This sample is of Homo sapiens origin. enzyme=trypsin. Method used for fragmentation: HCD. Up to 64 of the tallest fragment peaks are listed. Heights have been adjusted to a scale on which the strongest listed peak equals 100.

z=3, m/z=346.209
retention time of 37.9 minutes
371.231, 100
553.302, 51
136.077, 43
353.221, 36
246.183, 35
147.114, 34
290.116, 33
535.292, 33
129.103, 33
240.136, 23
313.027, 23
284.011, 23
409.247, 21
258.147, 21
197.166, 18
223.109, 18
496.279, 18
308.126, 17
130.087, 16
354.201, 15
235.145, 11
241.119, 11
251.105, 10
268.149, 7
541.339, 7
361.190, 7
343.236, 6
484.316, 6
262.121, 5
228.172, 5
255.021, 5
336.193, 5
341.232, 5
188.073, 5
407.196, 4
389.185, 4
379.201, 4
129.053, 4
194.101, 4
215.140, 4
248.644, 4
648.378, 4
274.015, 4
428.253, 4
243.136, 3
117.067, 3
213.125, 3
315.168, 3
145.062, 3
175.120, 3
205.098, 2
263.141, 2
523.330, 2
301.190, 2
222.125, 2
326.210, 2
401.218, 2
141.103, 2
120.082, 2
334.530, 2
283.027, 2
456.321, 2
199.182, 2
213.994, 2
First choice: KELLGSYVK 99%
Chemical formula: C48H81N11O14 | Calculated monoisotopic mass: 1035.5964 Da | Share of listed intensity explained: 81% | Cleavages seen: 7 of 8 | Protein's organism: Homo sapiens
Identified fragments: 117.067 [internal-GS-CO], 129.103 [y(1)-H2O], 130.087 [y(1)-NH3], 136.077 [Imm-Y], 145.062 [internal-GS], 147.114 [y(1)], 215.140 [internal-EL-CO], 223.109 [internal-SY-CO], 228.172 [y(2)-H2O], 235.145 [internal-YV-CO], 240.136 [b(2)-H2O], 241.119 [b(2)-NH3], 243.136 [internal-EL], 246.183 [y(2)], 248.644 [y(4)++], 251.105 [internal-SY], 258.147 [b(2)], 263.141 [internal-YV], 268.149 [y(5)-H2O++], 290.116 [internal-GSY-H2O], 308.126 [internal-GSY], 343.236 [a(3)], 353.221 [b(3)-H2O], 354.201 [b(3)-NH3], 371.231 [b(3)], 407.196 [internal-GSYV], 409.247 [y(3)], 456.321 [a(4)], 484.316 [b(4)], 496.279 [y(4)], 523.330 [b(5)-H2O], 535.292 [y(5)-H2O], 541.339 [b(5)], 553.302 [y(5)], 648.378 [y(6)-H2O]